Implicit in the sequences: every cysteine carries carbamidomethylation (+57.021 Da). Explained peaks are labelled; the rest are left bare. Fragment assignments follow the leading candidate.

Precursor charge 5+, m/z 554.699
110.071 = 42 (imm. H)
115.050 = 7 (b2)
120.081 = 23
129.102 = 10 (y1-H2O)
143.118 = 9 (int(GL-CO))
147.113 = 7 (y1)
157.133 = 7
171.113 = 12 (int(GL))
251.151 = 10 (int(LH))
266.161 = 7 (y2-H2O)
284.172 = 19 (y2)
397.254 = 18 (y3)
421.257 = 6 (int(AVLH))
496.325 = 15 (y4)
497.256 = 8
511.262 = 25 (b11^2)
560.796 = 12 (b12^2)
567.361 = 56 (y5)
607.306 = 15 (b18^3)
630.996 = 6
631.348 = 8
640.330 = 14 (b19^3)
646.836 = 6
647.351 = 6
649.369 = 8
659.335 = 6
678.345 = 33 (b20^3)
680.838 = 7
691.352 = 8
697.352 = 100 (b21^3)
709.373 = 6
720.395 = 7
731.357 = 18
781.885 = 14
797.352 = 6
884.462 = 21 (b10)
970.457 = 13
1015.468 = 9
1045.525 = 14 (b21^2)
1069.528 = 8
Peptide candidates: {"GGAADRSGLVHVGDELREVNGIAVLHK": "99%"}
Elemental formula: C118H197N39O38; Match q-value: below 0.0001; Precursor neutral mass: 2768.459 Da; Residues whose order the peaks leave open: A3-V10, G13-E18

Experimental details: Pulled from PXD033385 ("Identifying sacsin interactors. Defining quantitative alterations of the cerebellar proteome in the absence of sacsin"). Organisms in this study: Homo sapiens and Mus musculus. The protein sample was treated with trypsin for digestion. Fragmentation technique: HCD.